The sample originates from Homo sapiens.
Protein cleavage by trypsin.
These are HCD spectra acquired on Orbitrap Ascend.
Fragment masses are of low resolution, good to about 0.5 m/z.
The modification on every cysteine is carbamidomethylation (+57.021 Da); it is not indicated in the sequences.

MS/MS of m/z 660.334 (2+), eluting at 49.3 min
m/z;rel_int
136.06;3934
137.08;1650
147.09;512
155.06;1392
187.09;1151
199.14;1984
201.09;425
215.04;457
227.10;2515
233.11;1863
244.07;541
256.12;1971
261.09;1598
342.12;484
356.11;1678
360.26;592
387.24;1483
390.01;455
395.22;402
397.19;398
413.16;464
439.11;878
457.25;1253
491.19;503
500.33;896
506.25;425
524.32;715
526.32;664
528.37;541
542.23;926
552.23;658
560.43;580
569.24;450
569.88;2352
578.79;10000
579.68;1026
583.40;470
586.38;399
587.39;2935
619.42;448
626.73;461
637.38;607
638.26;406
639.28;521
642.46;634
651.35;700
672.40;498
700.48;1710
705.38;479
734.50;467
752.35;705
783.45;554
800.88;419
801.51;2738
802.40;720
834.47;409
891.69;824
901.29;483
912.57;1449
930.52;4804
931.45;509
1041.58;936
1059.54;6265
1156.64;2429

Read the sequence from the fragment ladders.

Precursor (2+) at m/z 660.334: neutral mass 1318.653 Da.

Here is the y series, read from the C-terminus and starting from water plus a proton (19.018):
y? 155.06: +136.04 = an unresolved gap
y? 256.12: +101.06 = T
y? 387.24: +131.12 = M
y? 500.33: +113.09 = L/I
y? 587.39: +87.06 = S
y? 700.48: +113.09 = L/I
y? 801.51: +101.03 = T
y? 930.52: +129.01 = E
y? 1059.54: +129.02 = E
y? 1156.64: +97.10 = P
Intact peptide (MH+) less the final y ion: 163.02 = Y

The steps fix YPEETLSLMT<136.04>, where a mass stands for residues that they leave open. Read L as L or I.

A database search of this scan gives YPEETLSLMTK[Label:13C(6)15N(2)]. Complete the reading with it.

136.04 = K[Label:13C(6)15N(2)] (calculated 136.109)
Whole peptide: calculated 1318.657 Da, measured 1318.653.

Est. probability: 99%
Peak labels: y1 (155.06); a2 (233.11); b2-NH3 (244.07); y2 (256.12); b2 (261.09); y3 (387.24); a4 (491.19); y4 (500.33); y10-H2O²⁺ (569.88); y10²⁺ (578.79); y5 (587.39); parent-H2O²⁺ (651.35); y6 (700.48); a6 (705.38); y7-H2O (783.45); y7 (801.51); y8-H2O (912.57); y8 (930.52); y8+i (931.45); y9-H2O (1041.58); y9 (1059.54); y10 (1156.64)